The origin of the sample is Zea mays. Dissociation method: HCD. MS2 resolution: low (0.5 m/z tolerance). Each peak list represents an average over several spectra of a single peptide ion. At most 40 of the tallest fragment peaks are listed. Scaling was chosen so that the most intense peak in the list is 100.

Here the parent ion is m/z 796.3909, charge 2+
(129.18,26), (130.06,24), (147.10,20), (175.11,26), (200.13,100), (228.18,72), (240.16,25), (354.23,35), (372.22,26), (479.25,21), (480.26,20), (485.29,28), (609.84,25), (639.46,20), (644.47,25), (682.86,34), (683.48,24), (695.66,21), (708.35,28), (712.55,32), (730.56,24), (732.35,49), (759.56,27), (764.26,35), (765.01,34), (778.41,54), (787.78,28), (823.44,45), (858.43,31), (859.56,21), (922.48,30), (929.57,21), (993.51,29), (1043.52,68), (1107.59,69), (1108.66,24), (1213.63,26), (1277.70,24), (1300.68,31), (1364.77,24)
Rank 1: NLSGINAVDEEM(+15.99)RK
Est. probability: 99%
Mods: oxidation on M12
Chemical formula: C64H110N20O25S
Monoisotopic mass: 1590.7672 Da
Explained intensity: 50%
Bonds covered: 9 of 13
Residues the ladder does not order: N1-L2, E10-R13
Fragment ions:
129.18: y(1)-H2O+
147.10: y(1)+
200.13: a(2)+
228.18: b(2)+
354.23: b(4)-H2O+
372.22: b(4)+
485.29: b(5)+
639.46: y(11)++
682.86: y(12)++
708.35: y(5)+
730.56: y(13)-H2O++
823.44: y(6)+
922.48: y(7)+
993.51: y(8)+
1107.59: y(9)+
1108.66: y(9)+ isotope
1277.70: y(11)+
1364.77: y(12)+